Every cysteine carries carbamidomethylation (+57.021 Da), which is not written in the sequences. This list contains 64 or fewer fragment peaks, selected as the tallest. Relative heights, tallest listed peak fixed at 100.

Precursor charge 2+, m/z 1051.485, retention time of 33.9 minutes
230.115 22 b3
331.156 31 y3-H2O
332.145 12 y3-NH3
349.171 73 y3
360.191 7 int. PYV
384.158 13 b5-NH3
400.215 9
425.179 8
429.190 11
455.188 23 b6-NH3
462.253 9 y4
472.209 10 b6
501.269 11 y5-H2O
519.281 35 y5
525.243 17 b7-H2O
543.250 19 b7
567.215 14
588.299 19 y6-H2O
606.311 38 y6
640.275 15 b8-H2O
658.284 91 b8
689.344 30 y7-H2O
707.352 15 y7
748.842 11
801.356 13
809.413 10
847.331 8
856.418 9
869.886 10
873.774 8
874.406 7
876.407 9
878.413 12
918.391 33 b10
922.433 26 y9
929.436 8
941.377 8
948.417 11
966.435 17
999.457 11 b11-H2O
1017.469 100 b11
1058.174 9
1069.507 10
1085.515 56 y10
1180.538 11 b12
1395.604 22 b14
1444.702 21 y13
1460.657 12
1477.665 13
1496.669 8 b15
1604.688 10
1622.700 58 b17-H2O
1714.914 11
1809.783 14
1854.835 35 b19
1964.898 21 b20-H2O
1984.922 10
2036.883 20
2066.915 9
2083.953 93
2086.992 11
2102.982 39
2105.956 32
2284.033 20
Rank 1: TGAGNAADPYVYNTTSGITQT
Confidence in the match: near certain
Monoisotopic mass: 2100.9600 Da
Explained intensity: 64%
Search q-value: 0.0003
Protein: SusC-like TonB-dependent receptor (Fjoh_0736, A5FLZ8)
Residues: 461-481
Cleavage: one end was not made by the enzyme
Stretches of unproven order: T1-A3, G4-A6, P9-Y10, N13-T14, Q20-T21

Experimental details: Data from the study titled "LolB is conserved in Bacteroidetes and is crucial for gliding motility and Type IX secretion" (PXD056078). This sample is of Flavobacterium johnsoniae origin. Protease: trypsin. Acquisition instrument: timsTOF Pro.